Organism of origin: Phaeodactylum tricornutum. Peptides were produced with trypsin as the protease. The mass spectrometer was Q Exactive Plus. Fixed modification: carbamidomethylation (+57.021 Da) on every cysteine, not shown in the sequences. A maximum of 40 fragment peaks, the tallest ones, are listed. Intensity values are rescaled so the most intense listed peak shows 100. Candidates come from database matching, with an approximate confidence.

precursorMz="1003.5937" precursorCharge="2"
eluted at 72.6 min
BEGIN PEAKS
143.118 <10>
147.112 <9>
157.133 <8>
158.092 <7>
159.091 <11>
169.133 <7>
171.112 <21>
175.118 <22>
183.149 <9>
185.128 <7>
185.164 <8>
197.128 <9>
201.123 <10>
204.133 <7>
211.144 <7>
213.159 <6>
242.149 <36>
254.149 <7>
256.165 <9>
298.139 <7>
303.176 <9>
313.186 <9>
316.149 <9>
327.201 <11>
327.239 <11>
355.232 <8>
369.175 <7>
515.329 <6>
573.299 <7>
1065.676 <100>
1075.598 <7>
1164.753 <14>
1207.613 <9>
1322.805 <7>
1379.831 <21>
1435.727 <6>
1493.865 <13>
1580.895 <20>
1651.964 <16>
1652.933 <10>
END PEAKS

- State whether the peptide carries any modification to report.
  No, there is none to report.

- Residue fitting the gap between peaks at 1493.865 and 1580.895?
  Observed 87.030, residue mass 87.032, matched to serine (S).

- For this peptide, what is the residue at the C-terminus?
  That is arginine (R).

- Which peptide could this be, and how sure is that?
  1) VAAIASNGGTVPGLAVILVGAR (prob. 99%)

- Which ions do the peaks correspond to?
  175.12: y1; 303.18: y3; 515.33: y5; 1065.68: y11; 1164.75: y12; 1322.81: y14; 1379.83: y15; 1493.87: y16; 1580.90: y17; 1651.96: y18; 171.11: b2; 242.15: b3; 355.23: b4; 158.09: y1-NH3; 143.12: a2; 327.24: a4; 157.13: AI-CO internal; 169.13: VP-CO internal; 185.13: AI internal; 185.16: VI-CO internal; 197.13: VP internal; 201.12: TV internal; 213.16: VI internal; 254.15: VPG internal; 256.17: AAI internal; 327.20: AAIA internal

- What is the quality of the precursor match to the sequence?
  Calculation gives m/z 1003.5915, hence an error of +2.2 ppm.

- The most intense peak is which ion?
  The ion at m/z 1065.676 is y11, corresponding to the last 11 residues (PGLAVILVGAR), charge 1+.

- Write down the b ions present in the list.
  b2, b3 and b4.